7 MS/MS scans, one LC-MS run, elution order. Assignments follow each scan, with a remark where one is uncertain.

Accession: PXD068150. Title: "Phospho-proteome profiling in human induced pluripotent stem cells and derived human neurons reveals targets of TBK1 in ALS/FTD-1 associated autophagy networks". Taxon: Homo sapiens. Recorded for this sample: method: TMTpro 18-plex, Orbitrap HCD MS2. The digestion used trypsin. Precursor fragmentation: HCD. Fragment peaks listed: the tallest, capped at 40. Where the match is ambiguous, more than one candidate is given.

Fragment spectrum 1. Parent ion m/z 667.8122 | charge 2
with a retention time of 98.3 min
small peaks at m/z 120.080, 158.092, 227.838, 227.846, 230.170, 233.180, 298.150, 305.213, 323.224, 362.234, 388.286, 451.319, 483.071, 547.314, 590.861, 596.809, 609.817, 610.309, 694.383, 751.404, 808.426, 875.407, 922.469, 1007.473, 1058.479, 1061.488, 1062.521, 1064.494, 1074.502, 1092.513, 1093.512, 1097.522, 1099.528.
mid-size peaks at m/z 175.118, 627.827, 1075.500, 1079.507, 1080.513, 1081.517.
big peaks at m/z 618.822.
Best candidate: [TMTpro]-GAGGFGGGGGT[Phospho]R
Assignment confidence: near certain
Mods: a TMTpro tag on the N-terminus and phosphorylation on T11 | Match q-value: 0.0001 | Organism: Homo sapiens | Neutral mass: 1333.610 Da
Annotation:
175.118	y1
362.234	b1
547.314	b4
694.383	b5
751.404	b6
808.426	b7
922.469	b9
158.092	y1-NH3
875.407	y11-H3PO4
1062.521	b11-H3PO4
618.822	precursor-H3PO4++
120.080	immonium F
305.213	tag ion

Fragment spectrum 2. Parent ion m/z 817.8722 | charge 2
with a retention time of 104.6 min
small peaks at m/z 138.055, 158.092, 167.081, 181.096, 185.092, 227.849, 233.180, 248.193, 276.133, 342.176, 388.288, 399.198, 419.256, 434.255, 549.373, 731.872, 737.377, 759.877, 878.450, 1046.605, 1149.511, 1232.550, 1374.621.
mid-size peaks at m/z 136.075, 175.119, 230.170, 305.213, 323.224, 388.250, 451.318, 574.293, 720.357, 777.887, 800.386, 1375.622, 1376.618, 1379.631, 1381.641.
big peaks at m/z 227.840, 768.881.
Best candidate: [TMTpro]-T[Phospho]YGEPESAGPSR
Assignment confidence: very likely
Mods: a TMTpro tag on the N-terminus and phosphorylation on T1 | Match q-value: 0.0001 | Organism: Homo sapiens | Neutral mass: 1633.730 Da
Annotation:
175.119	y1
574.293	y6
800.386	y8
1149.511	y11
158.092	y1-NH3
342.176	y3-NH3
399.198	y4-NH3
737.377	b4-H3PO4
768.881	precursor-H3PO4++
136.075	immonium Y
305.213	tag ion

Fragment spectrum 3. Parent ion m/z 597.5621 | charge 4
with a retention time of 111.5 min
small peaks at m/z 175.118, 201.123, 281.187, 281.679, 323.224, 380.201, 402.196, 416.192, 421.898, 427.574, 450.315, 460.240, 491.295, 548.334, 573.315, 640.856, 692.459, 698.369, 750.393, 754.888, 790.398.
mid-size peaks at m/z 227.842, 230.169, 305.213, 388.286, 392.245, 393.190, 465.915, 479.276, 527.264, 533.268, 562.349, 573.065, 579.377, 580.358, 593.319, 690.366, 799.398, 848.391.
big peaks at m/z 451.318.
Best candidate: [TMTpro]-SSNAS[Phospho]DK[TMTpro]DSDLQK[TMTpro]
Assignment confidence: near certain
Mods: a TMTpro tag on the N-terminus, phosphorylation on S5, a TMTpro tag on K7 and a TMTpro tag on K13 | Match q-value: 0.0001 | Organism: Homo sapiens | Neutral mass: 2386.219 Da
Annotation:
451.318	y1
579.377	y2
692.459	y3
392.245	b1
479.276	b2
593.319	b3
848.391	b10++
562.349	y2-NH3
281.679	y2-NH3++
640.856	b7-H3PO4++
698.369	b8-H3PO4++
799.398	b10-H3PO4++
573.065	precursor-H3PO4++++
548.334	internal DK[TMTpro]
750.393	internal DK[TMTpro]DS
305.213	tag ion
573.315	precursor-H3PO4++++ iso1

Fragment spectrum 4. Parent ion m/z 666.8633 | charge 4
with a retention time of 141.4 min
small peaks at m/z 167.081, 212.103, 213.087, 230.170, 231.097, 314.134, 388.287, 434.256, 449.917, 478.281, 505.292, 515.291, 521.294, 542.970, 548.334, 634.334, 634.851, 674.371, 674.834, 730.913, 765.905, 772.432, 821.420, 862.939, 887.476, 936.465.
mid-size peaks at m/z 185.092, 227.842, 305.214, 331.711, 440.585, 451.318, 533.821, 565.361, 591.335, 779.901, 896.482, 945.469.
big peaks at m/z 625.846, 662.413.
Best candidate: [TMTpro]-EAEK[TMTpro]DS[Phospho]PLTTEIPNK[TMTpro]
Assignment confidence: near certain
Mods: a TMTpro tag on the N-terminus, a TMTpro tag on K4, phosphorylation on S6 and a TMTpro tag on K15 | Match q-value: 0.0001 | Organism: Homo sapiens | Neutral mass: 2663.424 Da
Annotation:
451.318	y1
565.361	y2
662.413	y3
331.711	y3++
434.256	b1
505.292	b2
634.334	b3
533.821	b4++
591.335	b5++
674.834	b6++
779.901	b8++
945.469	b11++
548.334	y2-NH3
625.846	b6-H3PO4++
674.371	b7-H3PO4++
730.913	b8-H3PO4++
821.420	b9-H2O++
896.482	b11-H3PO4++
936.465	b11-H2O++
212.103	internal PN
213.087	internal TE-H2O
231.097	internal TE
305.214	tag ion

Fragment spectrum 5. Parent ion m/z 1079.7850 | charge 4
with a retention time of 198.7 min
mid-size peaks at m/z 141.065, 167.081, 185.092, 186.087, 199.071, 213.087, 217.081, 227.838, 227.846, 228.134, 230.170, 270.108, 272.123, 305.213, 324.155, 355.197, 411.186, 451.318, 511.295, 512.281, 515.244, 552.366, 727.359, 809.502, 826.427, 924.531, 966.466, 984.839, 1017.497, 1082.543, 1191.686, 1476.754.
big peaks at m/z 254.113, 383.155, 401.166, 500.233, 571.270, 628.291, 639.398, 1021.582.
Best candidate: [Acetyl]-AASEVAGVVANAPSPPES[Phospho]SSLC[Carbamidomethyl]ASK[TMTpro]SDEGLPDGLSTK[TMTpro]
Assignment confidence: long shot
Other contenders: [Acetyl]-AASEVAGVVANAPSPPESS[Phospho]SLC[Carbamidomethyl]ASK[TMTpro]SDEGLPDGLSTK[TMTpro] (long shot); [Acetyl]-AASEVAGVVANAPSPPESSS[Phospho]LC[Carbamidomethyl]ASK[TMTpro]SDEGLPDGLSTK[TMTpro] (long shot); [Acetyl]-AASEVAGVVANAPS[Phospho]PPESSSLC[Carbamidomethyl]ASK[TMTpro]SDEGLPDGLSTK[TMTpro] (long shot)
Neutral mass: 4315.111 Da
Annotation (best match):
451.318	y1
552.366	y2
639.398	y3
809.502	y5
924.531	y6
1021.582	y7
511.295	y7++
1191.686	y9
1017.497	y23+++
185.092	b2
272.123	b3
401.166	b4
500.233	b5
571.270	b6
628.291	b7
727.359	b8
826.427	b9
1082.543	b12
1476.754	y23-H3PO4++
167.081	b2-H2O
254.113	b3-H2O
383.155	b4-H2O
186.087	internal AN
199.071	internal SE-H2O
213.087	internal PD
217.081	internal SE
228.134	internal VAG
270.108	internal PDG
324.155	internal PPE
411.186	internal SPPE
305.213	tag ion

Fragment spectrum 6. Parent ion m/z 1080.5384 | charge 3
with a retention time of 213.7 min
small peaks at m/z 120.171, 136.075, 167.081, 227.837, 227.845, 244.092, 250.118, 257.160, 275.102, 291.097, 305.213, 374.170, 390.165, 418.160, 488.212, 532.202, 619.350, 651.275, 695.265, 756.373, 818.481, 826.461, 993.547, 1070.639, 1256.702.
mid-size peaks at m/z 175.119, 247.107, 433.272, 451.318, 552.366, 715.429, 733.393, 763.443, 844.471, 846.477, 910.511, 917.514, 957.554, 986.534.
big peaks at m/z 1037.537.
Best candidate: [TMTpro]-QWNLAS[Phospho]PSEETLNEGEILEYTK[TMTpro]
Assignment confidence: very likely
Mods: a TMTpro tag on the N-terminus, phosphorylation on S6 and a TMTpro tag on K22 | Organism: Homo sapiens | Neutral mass: 3238.593 Da
Annotation:
451.318	y1
552.366	y2
715.429	y3
844.471	y4
957.554	y5
1070.639	y6
1256.702	y8
433.272	b1
619.350	b2
733.393	b3
846.477	b4
917.514	b5
826.461	y4-H2O
986.534	b6-H3PO4
818.481	a4
244.092	internal NE
136.075	immonium Y
305.213	tag ion

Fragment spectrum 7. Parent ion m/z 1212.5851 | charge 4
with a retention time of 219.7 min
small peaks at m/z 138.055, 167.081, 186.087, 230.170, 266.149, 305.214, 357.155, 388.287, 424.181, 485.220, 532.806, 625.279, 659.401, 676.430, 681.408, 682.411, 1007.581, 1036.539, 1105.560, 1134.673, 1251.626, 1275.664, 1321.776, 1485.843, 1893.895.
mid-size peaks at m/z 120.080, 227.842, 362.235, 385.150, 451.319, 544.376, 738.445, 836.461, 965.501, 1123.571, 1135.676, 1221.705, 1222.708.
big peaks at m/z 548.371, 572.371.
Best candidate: [TMTpro]-GPLPS[Phospho]PTAGLEESSGQGPSS[Phospho]PVALLGQVQDFQQSAEC[Carbamidomethyl]QPK[TMTpro]
Assignment confidence: toss-up
Other contenders: [TMTpro]-GPLPS[Phospho]PTAGLEESS[Phospho]GQGPSSPVALLGQVQDFQQSAEC[Carbamidomethyl]QPK[TMTpro] (long shot); [TMTpro]-GPLPS[Phospho]PTAGLEES[Phospho]SGQGPSSPVALLGQVQDFQQSAEC[Carbamidomethyl]QPK[TMTpro] (long shot); [TMTpro]-GPLPS[Phospho]PTAGLEESSGQGPS[Phospho]SPVALLGQVQDFQQSAEC[Carbamidomethyl]QPK[TMTpro] (long shot)
Organism: Homo sapiens | Neutral mass: 4846.311 Da
Annotation (best match):
451.319	y1
548.371	y2
676.430	y3
836.461	y4
965.501	y5
1036.539	y6
1123.571	y7
1251.626	y8
362.235	b1
572.371	b3
1105.560	b8
1275.664	b10
659.401	y3-NH3
738.445	b5-H3PO4
1007.581	b8-H3PO4
544.376	a3
186.087	internal GQ
120.080	immonium F
305.214	tag ion